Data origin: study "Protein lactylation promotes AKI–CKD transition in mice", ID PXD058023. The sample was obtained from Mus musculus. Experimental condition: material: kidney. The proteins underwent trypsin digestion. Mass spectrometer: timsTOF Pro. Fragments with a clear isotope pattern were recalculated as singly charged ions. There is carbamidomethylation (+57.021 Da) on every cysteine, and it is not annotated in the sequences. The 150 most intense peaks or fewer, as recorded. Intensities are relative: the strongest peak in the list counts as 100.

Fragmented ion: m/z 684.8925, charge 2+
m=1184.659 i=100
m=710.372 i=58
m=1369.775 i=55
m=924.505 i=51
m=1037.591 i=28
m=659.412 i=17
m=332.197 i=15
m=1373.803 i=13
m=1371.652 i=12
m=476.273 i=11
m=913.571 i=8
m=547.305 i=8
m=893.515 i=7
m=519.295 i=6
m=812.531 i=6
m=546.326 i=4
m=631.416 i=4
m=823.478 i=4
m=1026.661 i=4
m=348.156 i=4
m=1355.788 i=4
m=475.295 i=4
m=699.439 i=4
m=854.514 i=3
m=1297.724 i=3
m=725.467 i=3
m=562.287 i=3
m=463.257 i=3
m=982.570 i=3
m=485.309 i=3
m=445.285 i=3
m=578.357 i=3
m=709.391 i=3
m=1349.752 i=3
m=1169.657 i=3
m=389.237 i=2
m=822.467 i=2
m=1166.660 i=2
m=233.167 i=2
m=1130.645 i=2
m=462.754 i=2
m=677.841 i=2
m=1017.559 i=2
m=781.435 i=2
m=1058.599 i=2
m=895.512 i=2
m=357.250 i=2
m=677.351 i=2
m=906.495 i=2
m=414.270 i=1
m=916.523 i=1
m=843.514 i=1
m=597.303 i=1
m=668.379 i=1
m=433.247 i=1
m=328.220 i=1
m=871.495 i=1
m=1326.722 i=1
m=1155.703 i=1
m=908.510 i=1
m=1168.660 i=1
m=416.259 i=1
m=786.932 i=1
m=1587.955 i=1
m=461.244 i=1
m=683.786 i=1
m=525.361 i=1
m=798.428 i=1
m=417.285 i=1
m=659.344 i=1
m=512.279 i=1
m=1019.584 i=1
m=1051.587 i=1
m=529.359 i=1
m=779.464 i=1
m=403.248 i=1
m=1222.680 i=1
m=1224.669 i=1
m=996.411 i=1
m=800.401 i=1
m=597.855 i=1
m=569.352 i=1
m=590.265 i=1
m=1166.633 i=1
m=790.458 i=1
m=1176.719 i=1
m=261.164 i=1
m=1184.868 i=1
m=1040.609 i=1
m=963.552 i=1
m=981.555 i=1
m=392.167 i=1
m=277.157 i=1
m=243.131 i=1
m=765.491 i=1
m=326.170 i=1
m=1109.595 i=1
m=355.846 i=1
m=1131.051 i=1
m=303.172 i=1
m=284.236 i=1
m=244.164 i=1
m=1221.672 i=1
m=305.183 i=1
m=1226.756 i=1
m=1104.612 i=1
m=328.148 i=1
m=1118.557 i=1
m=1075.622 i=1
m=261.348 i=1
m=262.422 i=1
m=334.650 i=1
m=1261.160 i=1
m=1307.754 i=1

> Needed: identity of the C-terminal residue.
Lysine, i.e. K.

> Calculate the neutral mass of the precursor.
1367.770 Da, found by subtracting 1.00728 from the m/z and multiplying the difference by 2.

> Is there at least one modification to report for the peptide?
Yes. On the peptide: hydroxyisobutyrylation on K5.

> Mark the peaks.
int. LK[+86.0368] = 328.220, b_3 = 332.197, y_3 = 389.237, a_4 = 417.285, b_4 = 445.285, y_7^2 = 462.754, y_4 = 476.273, y_8^2 = 519.295, y_5 = 547.305, a_5 = 631.416, b_5 = 659.412, y_6 = 710.372, b_6 = 822.467, b_7 = 893.515, y_7-18 = 906.495, y_7 = 924.505, y_8-18 = 1019.584, y_8 = 1037.591, b_9-18 = 1075.622, y_9-18 = 1166.660, y_9 = 1184.659, b_10 = 1222.680, y_10 = 1297.724

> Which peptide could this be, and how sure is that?
AIFLK[+86.0368]YASIEK (prob. 90%)